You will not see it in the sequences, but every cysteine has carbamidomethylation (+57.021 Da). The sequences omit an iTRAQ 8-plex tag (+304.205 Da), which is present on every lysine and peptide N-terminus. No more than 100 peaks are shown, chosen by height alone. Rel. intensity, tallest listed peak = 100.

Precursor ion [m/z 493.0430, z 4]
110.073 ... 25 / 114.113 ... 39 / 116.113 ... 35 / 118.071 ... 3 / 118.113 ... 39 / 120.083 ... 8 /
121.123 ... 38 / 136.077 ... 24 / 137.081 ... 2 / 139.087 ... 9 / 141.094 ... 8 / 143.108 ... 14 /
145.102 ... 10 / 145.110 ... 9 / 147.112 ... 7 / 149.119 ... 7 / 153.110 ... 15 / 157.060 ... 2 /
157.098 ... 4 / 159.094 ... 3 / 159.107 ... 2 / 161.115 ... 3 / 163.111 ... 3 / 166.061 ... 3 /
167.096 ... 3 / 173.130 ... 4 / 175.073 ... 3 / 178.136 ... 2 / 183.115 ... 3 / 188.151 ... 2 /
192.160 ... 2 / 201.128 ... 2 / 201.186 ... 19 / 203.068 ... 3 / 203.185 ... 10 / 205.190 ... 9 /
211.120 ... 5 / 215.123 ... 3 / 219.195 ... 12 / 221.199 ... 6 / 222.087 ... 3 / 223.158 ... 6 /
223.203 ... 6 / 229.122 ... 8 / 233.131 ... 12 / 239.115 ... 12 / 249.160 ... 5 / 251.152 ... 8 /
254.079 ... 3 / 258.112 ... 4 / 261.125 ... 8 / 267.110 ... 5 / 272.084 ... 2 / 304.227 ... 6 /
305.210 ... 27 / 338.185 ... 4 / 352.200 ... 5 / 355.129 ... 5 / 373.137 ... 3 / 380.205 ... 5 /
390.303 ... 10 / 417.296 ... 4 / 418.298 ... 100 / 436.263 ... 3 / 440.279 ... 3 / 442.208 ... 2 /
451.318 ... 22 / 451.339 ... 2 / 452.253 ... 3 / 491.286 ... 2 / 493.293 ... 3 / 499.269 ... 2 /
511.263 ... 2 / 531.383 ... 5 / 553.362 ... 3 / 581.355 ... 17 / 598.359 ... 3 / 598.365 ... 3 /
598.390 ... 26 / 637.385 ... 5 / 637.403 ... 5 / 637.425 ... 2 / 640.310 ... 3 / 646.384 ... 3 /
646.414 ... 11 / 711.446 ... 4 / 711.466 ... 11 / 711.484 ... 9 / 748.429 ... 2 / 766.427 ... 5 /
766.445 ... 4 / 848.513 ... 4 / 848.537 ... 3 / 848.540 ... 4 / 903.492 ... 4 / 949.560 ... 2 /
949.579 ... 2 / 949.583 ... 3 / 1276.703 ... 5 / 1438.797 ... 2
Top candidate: LLDSSTVTHLFK 99%
PTMs: only the fixed ones | Formula: C76[13C]14H149N21[15N]2O25 | Calculated mass: 1968.1505 Da | Intensity explained: 47% | Bond coverage: 8 of 11 | Protein match: Proteasome subunit alpha type (PSMA6, A0ABI7X188) | Measured neutral mass: 1968.143 Da
Marked peaks:
| m/z | ion |
|---|---|
| 110.07 | immonium H |
| 114.11 | tag reporter |
| 116.11 | tag reporter |
| 118.11 | tag reporter |
| 121.12 | tag reporter |
| 338.19 | internal VTH |
| 352.20 | internal THL |
| 390.30 | a1 |
| 418.30 | b1 |
| 451.32 | y1 |
| 499.27 | internal THLF |
| 531.38 | b2 |
| 581.36 | y2-NH3 |
| 598.39 | y2 |
| 646.41 | b3 |
| 711.47 | y3 |
| 848.54 | y4 |
| 903.49 | b6-H2O |
| 949.58 | y5 |
| 1438.80 | y10 |

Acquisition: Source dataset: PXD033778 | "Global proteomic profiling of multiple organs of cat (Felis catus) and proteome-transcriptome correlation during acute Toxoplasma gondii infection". Taxonomy: Felis catus. Recorded for this sample: time: 7 days post-infection. The proteins underwent trypsin digestion. The spectra were recorded on TripleTOF 5600.